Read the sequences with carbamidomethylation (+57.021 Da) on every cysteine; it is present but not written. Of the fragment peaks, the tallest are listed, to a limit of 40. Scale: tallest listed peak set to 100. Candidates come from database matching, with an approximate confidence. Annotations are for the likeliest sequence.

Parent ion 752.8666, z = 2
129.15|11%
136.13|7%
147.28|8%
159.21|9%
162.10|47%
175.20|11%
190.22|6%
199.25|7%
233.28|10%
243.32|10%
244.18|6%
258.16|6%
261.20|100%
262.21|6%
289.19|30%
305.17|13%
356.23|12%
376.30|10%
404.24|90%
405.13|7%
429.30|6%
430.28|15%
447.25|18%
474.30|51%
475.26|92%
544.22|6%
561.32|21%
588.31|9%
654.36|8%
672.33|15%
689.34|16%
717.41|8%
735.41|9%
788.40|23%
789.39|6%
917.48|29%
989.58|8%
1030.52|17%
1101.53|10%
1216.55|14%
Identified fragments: 147.28 [y1 +K]; 447.25 [y4 +GNE]; 561.32 [y5 +N]; 689.34 [y6 +Q]; 788.40 [y7 +V]; 917.48 [y8 +E]; 1030.52 [y9 +L]; 1101.53 [y10 +A]; 1216.55 [y11 +D]; 289.19 [b2 +(+26)-VY]; 404.24 [b3 +D]; 475.26 [b4 +A]; 588.31 [b5 +L]; 717.41 [b6 +E]; 129.15 [y1-H2O]; 258.16 [y2-H2O]; 429.30 [y4-H2O]; 430.28 [y4-NH3]; 544.22 [y5-NH3]; 672.33 [y6-NH3]; 261.20 [a2]; 376.30 [a3]; 136.13 [Y immonium]; 405.13 [b3 iso1]; 789.39 [y7 iso1]
Sequence: (+26)-VYDALEVQNGNEK
Conf.: highly likely
Mods: an acetaldehyde adduct on the N-terminus | Calculated mass: 1503.7205 Da | Precursor error: -1.3 ppm | Intensity explained: 73% | Neutral mass: 1503.719 Da | Residues the ladder does not order: V1-Y2, G10-E12

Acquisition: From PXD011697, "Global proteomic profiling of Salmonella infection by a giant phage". The material is from Salmonella phage SPN3US. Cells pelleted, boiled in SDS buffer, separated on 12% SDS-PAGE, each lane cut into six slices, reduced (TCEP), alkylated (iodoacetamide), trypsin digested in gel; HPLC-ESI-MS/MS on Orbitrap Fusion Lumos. Experimental condition: material: cells; medium: M9CA medium with glucose. Cleavage enzyme: trypsin. Instrument for these spectra: Orbitrap Fusion Lumos. Fragment tolerance: 0.5 m/z.